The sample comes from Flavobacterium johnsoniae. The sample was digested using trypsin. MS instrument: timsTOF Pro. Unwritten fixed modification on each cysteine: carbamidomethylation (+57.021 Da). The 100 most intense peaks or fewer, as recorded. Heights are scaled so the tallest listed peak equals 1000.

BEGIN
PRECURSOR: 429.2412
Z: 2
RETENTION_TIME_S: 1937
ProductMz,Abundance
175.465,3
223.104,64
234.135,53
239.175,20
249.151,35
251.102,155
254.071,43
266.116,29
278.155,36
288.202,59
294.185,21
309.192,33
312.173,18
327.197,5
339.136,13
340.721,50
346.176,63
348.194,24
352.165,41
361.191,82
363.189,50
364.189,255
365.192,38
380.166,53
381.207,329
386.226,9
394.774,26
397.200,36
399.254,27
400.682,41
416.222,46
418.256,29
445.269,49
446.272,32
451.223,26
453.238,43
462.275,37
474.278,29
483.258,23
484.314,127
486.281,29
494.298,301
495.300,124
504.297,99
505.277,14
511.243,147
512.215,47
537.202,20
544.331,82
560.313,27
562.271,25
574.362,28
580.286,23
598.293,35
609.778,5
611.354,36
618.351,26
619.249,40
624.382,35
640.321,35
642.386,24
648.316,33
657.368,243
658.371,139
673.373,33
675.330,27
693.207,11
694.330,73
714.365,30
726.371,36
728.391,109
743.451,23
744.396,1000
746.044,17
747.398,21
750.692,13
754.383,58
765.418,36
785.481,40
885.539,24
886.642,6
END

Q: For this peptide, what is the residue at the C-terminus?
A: Lysine [K].

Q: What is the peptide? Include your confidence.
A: ISYLFSK (90%)

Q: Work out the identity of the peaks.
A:
ion	m/z
y3	381.21
y4	494.30
y5	657.37
y6	744.40
b3	364.19
y6-H2O	726.37
b3-H2O	346.18
int(SY)	251.10
int(LFS)	348.19
b3 M+1	365.19
y4 M+1	495.30
y5 M+1	658.37

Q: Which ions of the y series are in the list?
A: y3, y4, y5 and y6.

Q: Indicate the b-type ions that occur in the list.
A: b3.